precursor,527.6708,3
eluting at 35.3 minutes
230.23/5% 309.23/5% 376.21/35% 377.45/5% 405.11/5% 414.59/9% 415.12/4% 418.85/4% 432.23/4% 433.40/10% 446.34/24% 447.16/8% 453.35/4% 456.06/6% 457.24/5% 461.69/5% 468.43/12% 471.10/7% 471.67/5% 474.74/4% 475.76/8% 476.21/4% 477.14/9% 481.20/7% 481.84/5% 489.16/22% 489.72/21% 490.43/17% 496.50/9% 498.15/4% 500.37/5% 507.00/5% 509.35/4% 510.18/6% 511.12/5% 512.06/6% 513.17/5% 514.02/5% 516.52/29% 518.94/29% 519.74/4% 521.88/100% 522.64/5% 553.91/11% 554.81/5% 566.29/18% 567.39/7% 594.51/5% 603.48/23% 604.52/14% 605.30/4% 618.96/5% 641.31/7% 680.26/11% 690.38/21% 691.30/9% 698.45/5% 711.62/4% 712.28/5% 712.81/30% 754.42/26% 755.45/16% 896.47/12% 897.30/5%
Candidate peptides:
1. (+229.16)-ALNLLHSAGVK(+229.16)	confident
Modifications: a TMT 6/10/11-plex tag on the N-terminus and a TMT 6/10/11-plex tag on K11 | Elemental formula: C66[13C]8H127N17[15N]2O18 | Monoisotopic mass: 1579.9816 Da | Matched intensity: 45% | Bonds covered: 5 of 10 | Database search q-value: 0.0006 | From protein: Tol-Pal system protein TolR (tolR, P0ABV8) | Location: 123-133 | Residues the ladder does not order: A1-L5, A8-G9
Assigned peaks: y1 376.21, y5 690.38, y6^2 414.59, b5 754.42, b6^2 446.34, b7^2 489.72, b9^2 553.91, b8-H2O^2 516.52, a3 500.37, y4 or b10^2 603.48, precursor-H2O^3 521.88, y5+i 691.30, b5+i 755.45

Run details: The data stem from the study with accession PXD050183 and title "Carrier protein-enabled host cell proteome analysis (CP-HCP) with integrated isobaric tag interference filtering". Derived from Escherichia coli. Digestion was done with trypsin. Instrument: Orbitrap Fusion (fragmentation by CID). Fragment m/z values are accurate only to about 0.5.